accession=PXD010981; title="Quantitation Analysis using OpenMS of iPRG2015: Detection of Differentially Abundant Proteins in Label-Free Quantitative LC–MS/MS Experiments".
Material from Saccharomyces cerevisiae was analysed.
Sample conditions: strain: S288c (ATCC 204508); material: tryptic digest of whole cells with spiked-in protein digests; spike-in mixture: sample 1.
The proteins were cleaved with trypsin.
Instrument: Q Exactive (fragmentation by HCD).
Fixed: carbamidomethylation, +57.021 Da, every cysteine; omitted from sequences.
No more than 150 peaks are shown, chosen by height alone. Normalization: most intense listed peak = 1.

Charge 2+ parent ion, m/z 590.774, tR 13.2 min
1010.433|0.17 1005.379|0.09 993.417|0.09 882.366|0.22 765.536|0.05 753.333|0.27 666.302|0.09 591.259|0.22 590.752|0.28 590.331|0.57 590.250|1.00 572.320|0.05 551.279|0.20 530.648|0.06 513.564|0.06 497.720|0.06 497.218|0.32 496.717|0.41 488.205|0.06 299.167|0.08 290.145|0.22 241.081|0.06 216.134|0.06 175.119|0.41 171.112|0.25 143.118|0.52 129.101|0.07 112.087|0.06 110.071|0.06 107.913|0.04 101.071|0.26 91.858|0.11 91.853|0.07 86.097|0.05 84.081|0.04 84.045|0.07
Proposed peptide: AVQESDSTTSR
Confidence in the match: high
Could also be: -
Modifications: none | Matched intensity: 52% | Backbone bonds with an ion: 6 of 10 | Source protein: Cell membrane protein YLR413W (YLR413W, Q06689) | Taxon: Saccharomyces cerevisiae | Measured neutral mass: 1179.533 Da | Residues whose order the peaks leave open: A1-V2, S7-S10
Matched peaks: a2 = 143.118, y9-H2O++ = 496.717, y1 = 175.119, y9-H2O++ iso1 = 497.218, y7 = 753.333, imm(Q) = 101.071, b2 = 171.112, y8 = 882.366, y5 = 551.279, y9 = 1010.433, y6 = 666.302, y9-NH3 = 993.417, b3 = 299.167, imm(E-H2O) = 84.045, imm(R-NH3) = 112.087, y9-H2O++ iso2 = 497.720